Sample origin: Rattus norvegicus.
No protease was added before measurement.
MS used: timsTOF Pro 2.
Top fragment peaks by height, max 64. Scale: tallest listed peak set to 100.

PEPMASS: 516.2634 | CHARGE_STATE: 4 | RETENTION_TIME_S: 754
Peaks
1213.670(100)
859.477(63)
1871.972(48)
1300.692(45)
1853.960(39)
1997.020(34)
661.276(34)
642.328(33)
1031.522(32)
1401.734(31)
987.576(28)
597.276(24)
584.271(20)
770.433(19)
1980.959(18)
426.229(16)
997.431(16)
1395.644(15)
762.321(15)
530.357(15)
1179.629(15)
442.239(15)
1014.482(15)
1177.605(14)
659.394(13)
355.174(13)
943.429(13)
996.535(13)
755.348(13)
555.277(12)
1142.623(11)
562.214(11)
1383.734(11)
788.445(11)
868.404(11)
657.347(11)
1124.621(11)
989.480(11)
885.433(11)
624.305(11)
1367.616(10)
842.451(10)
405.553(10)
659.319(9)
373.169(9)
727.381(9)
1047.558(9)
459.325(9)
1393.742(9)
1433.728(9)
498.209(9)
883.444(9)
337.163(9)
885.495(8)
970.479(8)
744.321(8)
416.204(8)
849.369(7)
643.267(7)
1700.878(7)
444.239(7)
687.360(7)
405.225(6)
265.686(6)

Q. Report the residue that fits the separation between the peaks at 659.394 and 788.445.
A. Subtraction gives 129.051, which matches the residue mass of glutamate (E) (129.043).

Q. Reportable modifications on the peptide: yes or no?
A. Yes. What should be reported: acetylation on the N-terminus and oxidation on M1.

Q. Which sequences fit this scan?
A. (+42.01)-M(+15.99)EDKVTSPEKAEEAKLKA
Probability correct: 99%

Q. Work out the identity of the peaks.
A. 459.33: y4, 530.36: y5, 265.69: y5^2+, 659.39: y6, 788.45: y7, 859.48: y8, 987.58: y9, 1213.67: y11, 405.23: y11^3+, 1300.69: y12, 1401.73: y13, 562.21: b4, 661.28: b5, 762.32: b6, 849.37: b7, 770.43: y7-18, 842.45: y8-17, 642.33: y12-17^2+, 1383.73: y13-18, 498.21: b4-64, 597.28: b5-64, 643.27: b5-18, 744.32: b6-18, 1031.52: prec^2+, 373.17: EDK internal, 426.23: PEKA internal, 444.24: DKVT internal, 555.28: PEKAE internal